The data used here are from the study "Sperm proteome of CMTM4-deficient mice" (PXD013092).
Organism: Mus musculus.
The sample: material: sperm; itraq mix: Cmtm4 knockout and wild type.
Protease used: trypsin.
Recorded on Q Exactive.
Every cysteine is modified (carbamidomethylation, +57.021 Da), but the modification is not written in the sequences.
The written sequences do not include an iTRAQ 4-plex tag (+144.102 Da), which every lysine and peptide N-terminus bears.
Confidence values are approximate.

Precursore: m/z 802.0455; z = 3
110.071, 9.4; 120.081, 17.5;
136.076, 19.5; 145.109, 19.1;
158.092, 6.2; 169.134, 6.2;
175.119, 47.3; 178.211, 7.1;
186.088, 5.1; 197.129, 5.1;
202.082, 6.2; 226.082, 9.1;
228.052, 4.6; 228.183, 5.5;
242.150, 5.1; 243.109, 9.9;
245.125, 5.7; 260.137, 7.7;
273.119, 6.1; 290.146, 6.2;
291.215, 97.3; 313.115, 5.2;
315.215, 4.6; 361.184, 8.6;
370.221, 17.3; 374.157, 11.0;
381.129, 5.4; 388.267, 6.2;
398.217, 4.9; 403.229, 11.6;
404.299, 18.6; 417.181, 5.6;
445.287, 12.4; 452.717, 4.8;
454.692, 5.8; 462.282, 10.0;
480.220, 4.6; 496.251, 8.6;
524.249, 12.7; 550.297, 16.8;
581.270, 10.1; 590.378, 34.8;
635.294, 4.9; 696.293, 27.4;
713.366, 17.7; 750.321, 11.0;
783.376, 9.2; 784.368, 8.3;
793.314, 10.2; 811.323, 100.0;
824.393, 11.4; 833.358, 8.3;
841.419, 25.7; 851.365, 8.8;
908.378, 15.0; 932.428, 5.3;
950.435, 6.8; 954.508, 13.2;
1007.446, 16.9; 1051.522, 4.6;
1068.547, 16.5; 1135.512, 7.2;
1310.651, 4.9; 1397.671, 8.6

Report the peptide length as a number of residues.
19 amino acid residues.

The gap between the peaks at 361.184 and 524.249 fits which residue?
Delta = 163.065; match: tyrosine (Y) (residue mass 163.063).

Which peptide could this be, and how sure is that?
DTYGDDPVSNQNIQYFLDR
P(correct): 0.99
Close rivals: none found

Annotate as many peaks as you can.
y1: 175.119
y2: 290.146
y3: 403.229
y4: 550.297
y5: 713.366
y6: 841.419
y7: 954.508
y8: 1068.547
y10: 1310.651
y11: 1397.671
b1: 260.137
b2: 361.184
b3: 524.249
b4: 581.270
b5: 696.293
b6: 811.323
b7: 908.378
b8: 1007.446
y1-NH3: 158.092
y2-NH3: 273.119
y6-NH3: 824.393
y8-NH3: 1051.522
y16-NH3 2+: 932.428
b6-H2O: 793.314
a3: 496.251
int. PV-CO: 169.134
int. PV: 197.129
int. SN: 202.082
int. IQ: 242.150
int. NQ: 243.109
immonium F: 120.081
immonium Y: 136.076
tag ion: 145.109

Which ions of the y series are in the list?
y1, y2, y3, y4, y5, y6, y7, y8, y10 and y11.

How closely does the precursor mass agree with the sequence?
Using the theoretical m/z of 802.0440, one obtains an error of +1.9 ppm.

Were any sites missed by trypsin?
Zero.